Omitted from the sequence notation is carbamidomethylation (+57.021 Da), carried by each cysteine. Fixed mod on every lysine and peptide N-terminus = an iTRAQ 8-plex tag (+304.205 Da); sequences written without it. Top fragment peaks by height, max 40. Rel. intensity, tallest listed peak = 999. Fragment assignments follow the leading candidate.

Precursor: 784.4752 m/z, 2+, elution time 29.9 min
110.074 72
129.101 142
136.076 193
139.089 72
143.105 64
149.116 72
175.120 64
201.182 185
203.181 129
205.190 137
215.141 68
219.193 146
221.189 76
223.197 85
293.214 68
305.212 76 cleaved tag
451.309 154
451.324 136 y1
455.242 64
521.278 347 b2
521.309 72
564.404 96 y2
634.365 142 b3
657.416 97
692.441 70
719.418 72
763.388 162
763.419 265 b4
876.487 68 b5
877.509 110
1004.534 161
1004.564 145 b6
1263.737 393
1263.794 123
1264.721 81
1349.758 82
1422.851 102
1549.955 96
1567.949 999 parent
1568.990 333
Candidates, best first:
1. TDLEIQIK (0.99)
Chemical formula: C56[13C]14H122N16[15N]2O21
Mass error: -5.3 ppm
Share of listed intensity explained: 38%
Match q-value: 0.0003
From protein: Keratin, type I cytoskeletal 20 (KRT20, A0ABI8A8U2)
Position in protein: 193-200
Organism: Felis catus
Order taken from the database: T1-D2

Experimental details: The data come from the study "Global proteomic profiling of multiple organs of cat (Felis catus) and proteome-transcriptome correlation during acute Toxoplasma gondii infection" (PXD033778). Organism: Felis catus. Experimental condition: time: 7 days post-infection. Protease: trypsin. Source instrument: TripleTOF 5600.